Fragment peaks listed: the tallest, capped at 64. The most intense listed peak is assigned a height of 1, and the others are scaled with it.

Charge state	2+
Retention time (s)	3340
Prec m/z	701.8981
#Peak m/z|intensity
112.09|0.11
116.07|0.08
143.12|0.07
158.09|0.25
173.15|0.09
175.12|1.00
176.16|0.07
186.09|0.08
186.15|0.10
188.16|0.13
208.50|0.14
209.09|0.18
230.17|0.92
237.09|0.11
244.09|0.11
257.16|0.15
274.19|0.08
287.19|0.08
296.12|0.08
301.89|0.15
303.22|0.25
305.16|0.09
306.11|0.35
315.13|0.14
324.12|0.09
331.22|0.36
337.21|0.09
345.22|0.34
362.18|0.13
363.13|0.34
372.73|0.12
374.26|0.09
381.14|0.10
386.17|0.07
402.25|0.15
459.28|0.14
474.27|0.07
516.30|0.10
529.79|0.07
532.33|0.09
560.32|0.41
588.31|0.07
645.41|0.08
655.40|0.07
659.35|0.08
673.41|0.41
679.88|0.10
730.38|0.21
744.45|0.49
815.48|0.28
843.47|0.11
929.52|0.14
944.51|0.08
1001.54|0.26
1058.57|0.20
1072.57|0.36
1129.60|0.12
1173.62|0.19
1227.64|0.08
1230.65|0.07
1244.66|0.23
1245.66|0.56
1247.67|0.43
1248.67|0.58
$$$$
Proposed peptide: [TMT6plex]-TAGTIAANEAVR
Match probability: 99%
Mods: a TMT 6/10/11-plex tag on the N-terminus
Theoretical neutral mass: 1401.7779 Da
Matched intensity: 61%
Observed mass: 1401.782 Da
Residues the ladder does not order: none
Peaks accounted for: {"112.09": "immonium R-NH3", "158.09": "y1-NH3", "175.12": "y1", "186.09": "int(AN)", "230.17": "tag ion", "244.09": "int(NE)", "257.16": "y2-NH3", "274.19": "y2", "303.22": "a1", "315.13": "int(ANE)", "331.22": "b1", "345.22": "y3", "374.26": "a2", "386.17": "int(AANE)", "402.25": "b2", "459.28": "b3", "474.27": "y4", "532.33": "a4", "560.32": "b4", "588.31": "y5", "645.41": "a5", "655.40": "b5-H2O", "659.35": "y6", "673.41": "b5", "730.38": "y7", "744.45": "b6", "815.48": "b7", "843.47": "y8", "929.52": "b8", "944.51": "y9", "1001.54": "y10", "1058.57": "b9", "1072.57": "y11", "1129.60": "b10"}

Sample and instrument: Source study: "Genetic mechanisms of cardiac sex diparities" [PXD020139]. The origin of the sample is Mus musculus. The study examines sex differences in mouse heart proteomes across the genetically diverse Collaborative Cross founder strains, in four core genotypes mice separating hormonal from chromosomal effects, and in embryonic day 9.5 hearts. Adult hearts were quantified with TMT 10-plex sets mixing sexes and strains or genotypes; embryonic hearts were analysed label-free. Recorded for this sample: material: heart; mixed conditions: sexes and strains or genotypes in one TMT set; fraction: 3. Digestion was done with trypsin. Instrument: Q Exactive HF (fragmentation by HCD).